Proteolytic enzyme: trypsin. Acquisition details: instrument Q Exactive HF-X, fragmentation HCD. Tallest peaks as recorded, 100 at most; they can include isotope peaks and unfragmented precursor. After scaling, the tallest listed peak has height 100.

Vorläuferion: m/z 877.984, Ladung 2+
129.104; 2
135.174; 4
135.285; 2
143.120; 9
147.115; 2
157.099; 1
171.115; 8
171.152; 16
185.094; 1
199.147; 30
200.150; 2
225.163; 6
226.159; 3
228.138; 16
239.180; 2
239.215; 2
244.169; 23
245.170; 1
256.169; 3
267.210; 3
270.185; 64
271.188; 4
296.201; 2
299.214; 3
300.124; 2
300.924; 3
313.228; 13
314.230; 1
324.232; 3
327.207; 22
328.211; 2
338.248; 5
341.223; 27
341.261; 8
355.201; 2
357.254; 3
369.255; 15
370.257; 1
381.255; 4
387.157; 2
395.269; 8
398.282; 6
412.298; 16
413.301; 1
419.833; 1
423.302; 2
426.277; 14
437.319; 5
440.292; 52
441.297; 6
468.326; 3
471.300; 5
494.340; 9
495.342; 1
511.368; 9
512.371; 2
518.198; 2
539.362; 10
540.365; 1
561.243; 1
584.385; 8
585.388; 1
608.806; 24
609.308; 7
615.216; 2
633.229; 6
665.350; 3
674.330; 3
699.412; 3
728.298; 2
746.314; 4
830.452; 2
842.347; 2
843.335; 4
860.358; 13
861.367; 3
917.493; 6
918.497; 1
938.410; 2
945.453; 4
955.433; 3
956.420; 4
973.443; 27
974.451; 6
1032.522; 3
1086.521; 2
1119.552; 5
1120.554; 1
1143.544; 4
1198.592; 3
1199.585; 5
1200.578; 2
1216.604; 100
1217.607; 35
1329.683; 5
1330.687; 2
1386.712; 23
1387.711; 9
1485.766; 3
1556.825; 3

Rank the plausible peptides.
VVAVGLPSDSMDLNIPK
How sure: confident, 99%

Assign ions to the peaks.
129.104 y1-H2O, 143.120 int VA-CO, 147.115 y1, 157.099 int VG, 171.115 int VA, 171.152 a2, 185.094 int PS, 199.147 b2, 200.150 b2 iso1, 226.159 y2-H2O, 228.138 int LN, 244.169 y2, 245.170 y2 iso1, 270.185 b3, 271.188 b3 iso1, 300.124 int PSD, 327.207 int VAVG, 328.211 int VAVG iso1, 341.223 int LNI, 341.261 a4, 355.201 int GLPS, 357.254 y3, 369.255 b4, 370.257 b4 iso1, 387.157 int PSDS, 398.282 a5, 426.277 b5, 471.300 y4, 511.368 a6, 512.371 a6 iso1, 518.198 int PSDSM, 539.362 b6, 540.365 b6 iso1, 584.385 y5, 585.388 y5 iso1, 608.806 y11²⁺, 609.308 y11²⁺ iso1, 633.229 int PSDSMD, 665.350 y12²⁺, 699.412 y6, 830.452 y7, 917.493 y8, 918.497 y8 iso1, 1032.522 y9, 1119.552 y10, 1120.554 y10 iso1, 1198.592 y11-H2O, 1199.585 y11-NH3, 1216.604 y11, 1217.607 y11 iso1, 1329.683 y12, 1330.687 y12 iso1, 1386.712 y13, 1387.711 y13 iso1, 1556.825 y15